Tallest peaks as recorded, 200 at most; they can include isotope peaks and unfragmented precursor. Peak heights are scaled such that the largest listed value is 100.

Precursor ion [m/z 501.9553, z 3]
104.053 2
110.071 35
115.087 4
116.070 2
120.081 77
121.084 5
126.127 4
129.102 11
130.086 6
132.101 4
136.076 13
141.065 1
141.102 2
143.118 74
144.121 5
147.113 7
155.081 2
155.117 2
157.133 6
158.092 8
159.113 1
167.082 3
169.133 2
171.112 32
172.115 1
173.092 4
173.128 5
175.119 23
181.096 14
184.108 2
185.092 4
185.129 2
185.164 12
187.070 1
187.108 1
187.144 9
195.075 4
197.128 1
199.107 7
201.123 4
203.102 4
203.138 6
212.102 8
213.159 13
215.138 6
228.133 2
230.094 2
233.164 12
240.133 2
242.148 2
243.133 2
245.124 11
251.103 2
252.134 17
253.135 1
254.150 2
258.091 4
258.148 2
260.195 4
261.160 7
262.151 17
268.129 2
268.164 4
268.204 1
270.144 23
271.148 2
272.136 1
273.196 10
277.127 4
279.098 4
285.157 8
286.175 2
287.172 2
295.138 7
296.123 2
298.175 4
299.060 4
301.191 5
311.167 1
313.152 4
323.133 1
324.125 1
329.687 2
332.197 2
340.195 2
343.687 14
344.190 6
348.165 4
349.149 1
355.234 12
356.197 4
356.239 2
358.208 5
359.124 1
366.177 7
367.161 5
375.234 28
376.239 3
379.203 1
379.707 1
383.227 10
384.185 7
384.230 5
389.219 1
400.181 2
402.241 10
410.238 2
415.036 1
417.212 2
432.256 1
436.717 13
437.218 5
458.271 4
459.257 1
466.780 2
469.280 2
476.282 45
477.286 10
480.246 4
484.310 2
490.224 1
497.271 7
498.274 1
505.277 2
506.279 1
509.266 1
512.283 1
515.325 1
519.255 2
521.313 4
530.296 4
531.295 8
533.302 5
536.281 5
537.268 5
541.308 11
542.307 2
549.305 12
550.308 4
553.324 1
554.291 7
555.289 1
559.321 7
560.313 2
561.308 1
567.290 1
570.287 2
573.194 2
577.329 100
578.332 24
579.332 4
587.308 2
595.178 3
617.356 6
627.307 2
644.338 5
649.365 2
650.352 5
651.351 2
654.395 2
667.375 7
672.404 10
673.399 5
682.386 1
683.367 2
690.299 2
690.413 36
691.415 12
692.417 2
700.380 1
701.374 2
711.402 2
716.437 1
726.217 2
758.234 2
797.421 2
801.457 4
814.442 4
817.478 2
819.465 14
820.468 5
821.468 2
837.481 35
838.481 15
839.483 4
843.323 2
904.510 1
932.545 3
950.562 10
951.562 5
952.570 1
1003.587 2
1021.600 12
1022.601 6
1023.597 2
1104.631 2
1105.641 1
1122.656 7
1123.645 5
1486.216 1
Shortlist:
#1 GLNPTAIFLTTLSR - 0.99
Modifications: none
Elemental formula: C68H114N18O20
Matched intensity: 68%
Bonds covered: 12 of 13
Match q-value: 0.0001
Precursor neutral mass: 1502.844 Da
Peak annotations: 120.081: imm F, 121.084: imm F iso1, 143.118: a2, 144.121: a2 iso1, 155.081: int. TA-H2O, 157.133: int. AI-CO, 158.092: y1-NH3, 171.112: b2, 172.115: b2 iso1, 173.092: int. TA, 173.128: int. LS-CO, 175.119: y1, 181.096: int. PT-H2O, 184.108: int. NP-CO, 185.092: int. TT-H2O, 185.129: int. AI, 187.144: int. LT-CO, 197.128: int. LT-H2O, 199.107: int. PT, 201.123: int. LS, 203.102: int. TT, 212.102: int. NP, 215.138: int. LT, 228.133: int. LN, 233.164: int. IF-CO, 245.124: y2-NH3, 252.134: int. PTA-H2O, 253.135: int. PTA-H2O iso1, 261.160: int. IF, 262.151: y2, 268.129: b3-NH3, 268.164: int. TAI-H2O, 270.144: int. PTA, 271.148: int. PTA iso1, 285.157: b3, 286.175: int. TAI, 295.138: int. NPT-H2O, 313.152: int. NPT, 332.197: int. AIF, 358.208: y3-NH3, 375.234: y3, 376.239: y3 iso1, 383.227: int. PTAI, 384.185: int. NPTA, 384.230: int. PTAI iso1, 410.238: y7-H2O²⁺, 458.271: y4-H2O, 459.257: y4-NH3, 466.780: y8-H2O²⁺, 476.282: y4, 477.286: y4 iso1, 530.296: int. PTAIF, 536.281: b6-H2O, 537.268: b6-NH3, 554.291: b6, 555.289: b6 iso1, 559.321: y5-H2O, 577.329: y5, 578.332: y5 iso1, 579.332: y5 iso2, 649.365: b7-H2O, 650.352: b7-NH3, 651.351: b7-NH3 iso1, 667.375: b7, 672.404: y6-H2O, 690.413: y6, 691.415: y6 iso1, 692.417: y6 iso2, 797.421: b8-NH3, 814.442: b8, 819.465: y7-H2O, 820.468: y7-H2O iso1, 821.468: y7-H2O iso2, 837.481: y7, 838.481: y7 iso1, 839.483: y7 iso2, 950.562: y8, 951.562: y8 iso1, 952.570: y8 iso2, 1003.587: y9-H2O, 1021.600: y9, 1022.601: y9 iso1, 1023.597: y9 iso2, 1104.631: y10-H2O, 1105.641: y10-H2O iso1, 1122.656: y10

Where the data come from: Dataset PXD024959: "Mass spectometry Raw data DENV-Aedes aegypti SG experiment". The study's record names Aedes aegypti and Dengue virus. The study looks for Aedes aegypti salivary gland proteins that bind dengue virus particles. Sucrose-purified DENV2 virions were incubated with or without salivary gland extract, re-purified on a sucrose gradient and analysed by LC-MS/MS in three biological replicates. Candidate binders were then tested by RNAi in cells and mosquitoes. DENV2 virions grown in C6/36 cells, sucrose-gradient purified, incubated 1 h at 30 °C with or without salivary gland extract, re-purified, heat inactivated, precipitated, trypsin digested; LC-MS/MS on Orbitrap; Mascot/Scaffold search. The sample was digested using trypsin.